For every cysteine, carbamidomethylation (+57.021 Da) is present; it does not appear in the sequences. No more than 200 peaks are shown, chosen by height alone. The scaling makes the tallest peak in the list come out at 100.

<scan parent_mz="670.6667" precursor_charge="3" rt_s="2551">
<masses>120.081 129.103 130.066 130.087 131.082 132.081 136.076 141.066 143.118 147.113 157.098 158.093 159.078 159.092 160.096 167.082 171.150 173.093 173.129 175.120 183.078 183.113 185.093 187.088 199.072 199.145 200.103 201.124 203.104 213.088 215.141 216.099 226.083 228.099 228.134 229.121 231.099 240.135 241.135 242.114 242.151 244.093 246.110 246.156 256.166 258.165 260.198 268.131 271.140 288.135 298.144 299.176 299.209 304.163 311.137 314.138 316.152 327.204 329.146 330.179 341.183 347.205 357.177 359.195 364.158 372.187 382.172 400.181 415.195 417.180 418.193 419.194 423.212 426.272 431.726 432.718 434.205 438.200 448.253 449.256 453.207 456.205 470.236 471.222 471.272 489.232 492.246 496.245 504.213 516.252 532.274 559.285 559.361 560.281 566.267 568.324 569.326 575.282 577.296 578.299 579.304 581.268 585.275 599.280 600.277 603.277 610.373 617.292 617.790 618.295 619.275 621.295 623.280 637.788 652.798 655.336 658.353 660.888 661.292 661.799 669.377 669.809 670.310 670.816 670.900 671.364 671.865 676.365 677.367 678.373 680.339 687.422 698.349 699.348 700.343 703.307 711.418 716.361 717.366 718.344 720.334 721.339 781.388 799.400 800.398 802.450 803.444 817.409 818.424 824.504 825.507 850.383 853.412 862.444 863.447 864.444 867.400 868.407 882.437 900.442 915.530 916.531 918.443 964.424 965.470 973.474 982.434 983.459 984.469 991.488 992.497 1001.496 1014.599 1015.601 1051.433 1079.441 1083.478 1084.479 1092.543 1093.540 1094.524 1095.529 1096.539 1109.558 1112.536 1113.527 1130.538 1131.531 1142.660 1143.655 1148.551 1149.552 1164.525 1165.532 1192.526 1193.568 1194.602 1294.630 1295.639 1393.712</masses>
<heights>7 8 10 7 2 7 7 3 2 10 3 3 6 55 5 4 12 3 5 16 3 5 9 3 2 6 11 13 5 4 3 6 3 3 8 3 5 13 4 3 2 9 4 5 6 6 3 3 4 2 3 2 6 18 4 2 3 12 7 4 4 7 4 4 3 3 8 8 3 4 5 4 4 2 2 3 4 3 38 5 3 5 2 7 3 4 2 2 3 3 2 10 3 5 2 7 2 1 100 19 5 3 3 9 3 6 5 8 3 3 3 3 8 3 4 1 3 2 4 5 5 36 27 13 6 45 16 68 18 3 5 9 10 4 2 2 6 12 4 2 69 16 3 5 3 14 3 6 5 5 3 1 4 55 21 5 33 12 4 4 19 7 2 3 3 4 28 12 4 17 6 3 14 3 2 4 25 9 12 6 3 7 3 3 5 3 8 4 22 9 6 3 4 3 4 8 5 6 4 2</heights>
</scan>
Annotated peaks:
131.08 → internal GT-28
141.07 → internal GT-18
158.09 → y1-17
159.08 → internal GT
159.09 → imm(W)
160.10 → imm(W) 13C
173.09 → internal TA
173.13 → internal VT-28
175.12 → y1
183.11 → internal VT-18
185.09 → internal TT-18
200.10 → internal AQ
201.12 → internal VT
203.10 → internal TT
213.09 → internal TE-18
228.10 → b3-18
228.13 → internal QV
229.12 → internal VE
231.10 → internal TE
246.11 → b3
246.16 → y2
271.14 → internal AAQ
329.15 → b4-18
330.18 → y3-17
347.21 → y3
372.19 → internal TAAQ
400.18 → b5-18
417.18 → internal TEW
418.19 → b5
423.21 → y7-17^2
431.73 → y7^2
448.25 → y4
449.26 → y4 13C
471.22 → b6-18
489.23 → b6
496.25 → y8^2
559.29 → y5-18
577.30 → y5
578.30 → y5 13C
579.30 → y5 13C2
599.28 → b7-18
617.29 → b7
618.30 → b7 13C
658.35 → y6-18
676.37 → y6
677.37 → y6 13C
678.37 → y6 13C2
698.35 → b8-18
699.35 → b8-18 13C
716.36 → b8
717.37 → b8 13C
799.40 → b9-18
800.40 → b9-18 13C
817.41 → b9
862.44 → y7
863.45 → y7 13C
864.44 → y7 13C2
900.44 → b10-18
973.47 → y8-18
991.49 → y8
992.50 → y8 13C
1001.50 → b11-18
1092.54 → y9
1093.54 → y9 13C
1130.54 → b12-18
1148.55 → b12
1149.55 → b12 13C
1294.63 → y11
1295.64 → y11 13C
1393.71 → y12
Candidates:
#1 SGTTAAQVTTTEWVETTAR - 99%
Modified residues: none
Theoretical neutral mass: 2008.9702 Da
Matched intensity: 45%
Bond coverage: 15 of 18
Protein's organism: Homo sapiens
Order not fixed by the main ion series: S1-T3, T4-A5

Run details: Organism(s): Homo sapiens. Ions fragmented via HCD.